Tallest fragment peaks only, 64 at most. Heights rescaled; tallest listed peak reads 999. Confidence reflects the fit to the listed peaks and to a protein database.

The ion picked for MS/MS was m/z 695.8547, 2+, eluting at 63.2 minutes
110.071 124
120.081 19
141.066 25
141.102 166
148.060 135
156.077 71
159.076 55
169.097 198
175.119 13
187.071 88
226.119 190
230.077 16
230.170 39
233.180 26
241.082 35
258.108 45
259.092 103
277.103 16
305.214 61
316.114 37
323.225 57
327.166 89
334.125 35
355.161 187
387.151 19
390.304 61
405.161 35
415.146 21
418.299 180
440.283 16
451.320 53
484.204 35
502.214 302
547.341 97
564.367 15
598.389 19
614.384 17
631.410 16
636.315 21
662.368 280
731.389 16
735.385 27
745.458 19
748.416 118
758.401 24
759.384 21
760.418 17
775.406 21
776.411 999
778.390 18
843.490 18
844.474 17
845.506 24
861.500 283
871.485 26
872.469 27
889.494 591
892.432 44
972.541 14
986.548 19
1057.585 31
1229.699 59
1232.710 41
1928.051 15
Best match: [TMTpro]-IEDNLPAGEE
Estimated probability: 0.99
Modifications: a TMTpro tag on the N-terminus; Elemental formula: C53[13C]7H96N12[15N]2O23; Error: +0.0 ppm; Matched intensity: 81%; Bonds covered: 9 of 9; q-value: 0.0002; Source protein: Trafficking protein particle complex subunit 3 (Trappc3, Q5U1Z2); Species: Rattus norvegicus; Observed mass: 1389.695 Da; Order not fixed by the main ion series: none
Annotation: b4 at 776.411, b5 at 889.494, y5 at 502.214, a5 at 861.500, b3 at 662.368, internal-PA at 169.097, internal-PAG at 226.119, internal-PAGE at 355.161, b1 at 418.299, internal-PA-CO at 141.102, y1 at 148.060, a4 at 748.416, y2-H2O at 259.092, b2 at 547.341, internal-GE at 187.071, a1 at 390.304, tag ion at 305.214, internal-GE-CO at 159.076, internal-AGE at 258.108, y3-H2O at 316.114, y3 at 334.125, y4 at 405.161, y5-H2O at 484.204, b7 at 1057.585, b5-NH3 at 872.469, b5-H2O at 871.485, b4-H2O at 758.401, b4-NH3 at 759.384, b6 at 986.548, y4-H2O at 387.151, internal-DN at 230.077, y2 at 277.103

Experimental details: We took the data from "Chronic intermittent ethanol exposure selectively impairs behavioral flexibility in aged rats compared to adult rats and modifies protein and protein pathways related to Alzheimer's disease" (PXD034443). Biological source: Rattus norvegicus. The digesting enzyme was trypsin. Spectrometer: Q Exactive HF.